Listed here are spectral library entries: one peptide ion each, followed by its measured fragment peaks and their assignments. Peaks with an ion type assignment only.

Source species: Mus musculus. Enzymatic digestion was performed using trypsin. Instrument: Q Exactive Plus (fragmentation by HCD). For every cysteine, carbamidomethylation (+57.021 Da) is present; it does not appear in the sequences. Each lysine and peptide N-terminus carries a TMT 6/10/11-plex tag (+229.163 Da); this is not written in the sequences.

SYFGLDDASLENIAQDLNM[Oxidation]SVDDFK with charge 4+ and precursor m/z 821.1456
120.081  2035 [imm. F], 173.128  1698 [internal SL-CO],
200.102  1369 [internal AQ], 200.139  2134 [internal NI-CO],
201.122  2184 [internal SL], 226.081  1316 [internal EN-H2O],
228.133  1935 [internal NI], 229.117  1431 [internal LD],
230.169  6625 [intact tag], 231.060  1819 [internal DD],
243.133  1792 [internal LE], 244.092  2695 [internal EN],
262.085  1235 [internal NM[Oxidation]], 315.129  2910 [internal AQD],
317.201  1022 [b1], 357.175  1916 [internal LEN],
376.274  9999 [y1], 480.264  2939 [b2],
523.343  9491 [y2], 627.331  4069 [b3],
638.369  4580 [y3], 684.353  8246 [b4],
753.395  9013 [y4], 797.435  4138 [b5],
852.464  2614 [y5], 912.464  2956 [b6],
939.495  2413 [y6], 1027.490  4265 [b7],
1098.526  2597 [b8], 1167.547  3794 [b9-H2O],
1185.560  2812 [b9]
Reliability: probable

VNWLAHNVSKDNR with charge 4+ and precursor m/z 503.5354
110.071  9999 [imm. H], 159.091  4707 [imm. W],
175.118  1714 [y1], 181.108  893 [internal AH-CO],
209.102  1744 [internal AH], 230.169  3186 [intact tag],
252.108  984 [internal HN], 272.134  1957 [y2-NH3],
289.161  8041 [y2], 301.243  967 [a1],
323.145  507 [internal AHN], 329.237  1882 [b1],
400.220  1225 [y8^3], 415.286  527 [a2],
424.742  662 [y5^2], 443.280  7402 [b2],
474.275  1365 [y6^2], 475.774  539 [b6^2],
522.783  753 [y7-NH3^2], 531.297  3735 [y7^2],
560.322  865 [internal SKD], 599.826  2346 [y8^2],
601.364  3027 [a3], 629.358  6323 [b3],
635.344  2956 [y9^2], 659.391  528 [internal VSKD],
742.442  2489 [b4], 813.479  2026 [b5]
Reliability: secure

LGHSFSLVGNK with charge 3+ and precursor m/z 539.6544
110.071  3152 [imm. H], 120.080  3894 [imm. F],
207.112  916 [internal SF-CO], 230.169  7182 [intact tag],
235.107  648 [internal SF], 269.169  5024 [b3^2],
303.680  4150 [b4-H2O^2], 312.685  5786 [b4^2],
343.253  676 [b1], 376.274  2927 [y1],
377.214  1572 [b5-H2O^2], 386.219  1236 [b5^2],
400.274  2405 [b2], 420.730  9999 [b6-H2O^2],
429.735  3901 [b6^2], 477.272  961 [b7-H2O^2],
490.316  1664 [y2], 509.337  988 [a3],
537.332  2330 [b3], 547.337  8227 [y3],
606.353  762 [b4-H2O], 624.363  1443 [b4],
646.406  3361 [y4], 759.490  689 [y5],
846.521  597 [y6], 858.461  634 [b6]
Reliability: secure